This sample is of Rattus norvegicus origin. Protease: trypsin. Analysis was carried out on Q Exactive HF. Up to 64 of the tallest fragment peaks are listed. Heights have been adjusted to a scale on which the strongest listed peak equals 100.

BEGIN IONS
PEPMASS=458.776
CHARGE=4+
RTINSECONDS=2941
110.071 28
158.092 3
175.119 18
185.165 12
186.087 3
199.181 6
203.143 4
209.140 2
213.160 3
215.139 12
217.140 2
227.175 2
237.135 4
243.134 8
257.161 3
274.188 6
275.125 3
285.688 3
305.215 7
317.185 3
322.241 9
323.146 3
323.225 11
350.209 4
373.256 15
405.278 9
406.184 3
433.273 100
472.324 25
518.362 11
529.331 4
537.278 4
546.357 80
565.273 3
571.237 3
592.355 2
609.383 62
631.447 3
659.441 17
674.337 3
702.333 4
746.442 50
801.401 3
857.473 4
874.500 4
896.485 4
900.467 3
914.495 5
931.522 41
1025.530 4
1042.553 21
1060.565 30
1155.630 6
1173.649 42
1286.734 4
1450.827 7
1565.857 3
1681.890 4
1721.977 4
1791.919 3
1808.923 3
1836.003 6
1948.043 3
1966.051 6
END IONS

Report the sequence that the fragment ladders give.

Precursor (4+) at m/z 458.776: neutral mass 1831.075 Da.

Beginning at water plus a proton (19.018), read the y ions from the C-terminus:
y1 175.119: +156.101 = R
y2 274.188: +99.069 = V
y3 373.256: +99.068 = V
y4 472.324: +99.068 = V
y5 609.383: +137.059 = H
y6 746.442: +137.059 = H
y7 874.500: +128.058 = Q
y8 931.522: +57.022 = G
y9 1060.565: +129.043 = E
y10 1173.649: +113.084 = L/I
y11 1286.734: +113.085 = L/I
End of the y ladder to MH+: 545.35 = a gap, perhaps L/I + Q, after taking off the terminal +304.21

With a proton (1.007) as the starting point, the b ladder from the N-terminus reads:
b1 433.273: +432.266 = Q with the terminal +304.21
b2 546.357: +113.084 = L/I
b3 659.441: +113.084 = L/I

Matched to (tmtpro)-QLILEGQHHVVVR, 1831.075 Da calc. The masses do not tell L from I, so that choice is not read from the ladders.

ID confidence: near certain
Identified fragments:
110.071: imm. H
158.092: y1-NH3
175.119: y1
186.087: internal-GQ
199.181: internal-LI-CO
209.140: internal-HV-CO
215.139: internal-LE-CO
227.175: internal-LI
237.135: internal-HV
243.134: internal-LE
257.161: y2-NH3
274.188: y2
275.125: internal-HH
305.215: tag ion
323.146: internal-GQH
373.256: y3
405.278: a1
433.273: b1
472.324: y4
518.362: a2
529.331: b2-NH3
546.357: b2
592.355: y5-NH3
609.383: y5
631.447: a3
659.441: b3
746.442: y6
857.473: y7-NH3
874.500: y7
914.495: y8-NH3
931.522: y8
1042.553: y9-H2O
1060.565: y9
1155.630: y10-H2O
1173.649: y10
1286.734: y11